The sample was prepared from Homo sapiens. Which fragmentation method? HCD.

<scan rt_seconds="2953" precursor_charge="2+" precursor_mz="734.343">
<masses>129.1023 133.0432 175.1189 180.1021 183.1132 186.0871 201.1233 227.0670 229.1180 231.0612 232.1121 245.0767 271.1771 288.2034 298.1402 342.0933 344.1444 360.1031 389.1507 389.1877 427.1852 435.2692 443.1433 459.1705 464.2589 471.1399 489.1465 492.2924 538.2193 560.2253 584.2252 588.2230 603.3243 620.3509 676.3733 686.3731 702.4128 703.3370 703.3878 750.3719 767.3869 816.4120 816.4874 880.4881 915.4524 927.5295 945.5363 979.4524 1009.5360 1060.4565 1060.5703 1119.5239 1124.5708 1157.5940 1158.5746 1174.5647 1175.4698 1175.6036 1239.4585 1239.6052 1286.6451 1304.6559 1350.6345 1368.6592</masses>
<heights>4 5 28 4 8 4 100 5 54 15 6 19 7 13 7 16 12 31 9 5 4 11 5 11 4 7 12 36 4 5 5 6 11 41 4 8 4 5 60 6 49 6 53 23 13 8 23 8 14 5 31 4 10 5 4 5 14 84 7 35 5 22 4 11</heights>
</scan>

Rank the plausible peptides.
VEDDEIM[+15.9949]QGFIR - confident, 99%

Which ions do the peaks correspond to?
m/z 175.1189: y1
m/z 288.2034: y2
m/z 435.2692: y3
m/z 492.2924: y4
m/z 620.3509: y5
m/z 767.3869: y6
m/z 229.1180: b2
m/z 344.1444: b3
m/z 459.1705: b4
m/z 271.1771: y2-17
m/z 603.3243: y5-17
m/z 703.3878: y6-64
m/z 201.1233: a2
m/z 342.0933: int(EDD-18)
m/z 360.1031: int(EDD)
m/z 389.1877: int(IM[+15.9949]Q)
m/z 489.1465: int(EDDE)

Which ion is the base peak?
The annotation at m/z 201.1233 is a2, which stands for the first 2 residues (VE), charge 1+, minus CO.

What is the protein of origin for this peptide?
Glycodelin (PAEP, P09466), residues 145 to 156.

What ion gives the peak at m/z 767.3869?
Identity of m/z 767.3869: y6 - the last 6 residues (MQGFIR), charge 1+.